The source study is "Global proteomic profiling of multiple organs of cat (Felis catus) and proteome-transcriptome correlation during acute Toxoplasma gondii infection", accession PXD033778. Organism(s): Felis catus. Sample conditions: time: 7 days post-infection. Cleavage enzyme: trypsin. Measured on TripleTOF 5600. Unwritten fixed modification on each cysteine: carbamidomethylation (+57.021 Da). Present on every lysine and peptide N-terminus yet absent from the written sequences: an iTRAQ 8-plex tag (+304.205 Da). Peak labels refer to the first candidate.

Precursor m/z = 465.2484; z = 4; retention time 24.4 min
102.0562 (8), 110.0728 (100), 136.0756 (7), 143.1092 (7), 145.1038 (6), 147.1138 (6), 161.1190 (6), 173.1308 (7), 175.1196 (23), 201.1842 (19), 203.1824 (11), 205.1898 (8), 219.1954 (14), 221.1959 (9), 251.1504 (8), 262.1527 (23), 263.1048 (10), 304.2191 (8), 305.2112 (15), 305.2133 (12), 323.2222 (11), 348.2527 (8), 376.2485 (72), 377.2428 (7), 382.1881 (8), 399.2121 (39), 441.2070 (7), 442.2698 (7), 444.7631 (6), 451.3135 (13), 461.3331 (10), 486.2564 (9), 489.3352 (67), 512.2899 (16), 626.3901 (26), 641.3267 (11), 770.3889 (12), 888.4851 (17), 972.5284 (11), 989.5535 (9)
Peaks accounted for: y1 +R (175.1196); y2 +S (262.1527); y3 +H (399.2121); y4 +I (512.2899); y5 +E (641.3267); y6 +E (770.3889); b1 +A (376.2485); b2 +L (489.3352); b3 +H (626.3901); b5 +FD (888.4851); b6 +T (989.5535); y3-NH3 (382.1881); a1 (348.2527); a2 (461.3331); int LH (251.1504); int FD (263.1048); imm(E) (102.0562); imm(H) (110.0728); intact tag (305.2133)
Match: ALHFDTVEEIHSR (near certain)
Modifications: only the fixed ones | Molecular formula: C75[13C]7H128N23[15N]O25 | Calculated monoisotopic mass: 1856.9688 Da | Error: -2.3 ppm | Matched intensity: 71% | Bonds covered: 11 of 12 | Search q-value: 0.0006 | Source protein: Serpin domain-containing protein (SERPINB1, A0ABI7ZJH1) | Location: 133-145 | Organism: Felis catus | Precursor neutral mass: 1856.964 Da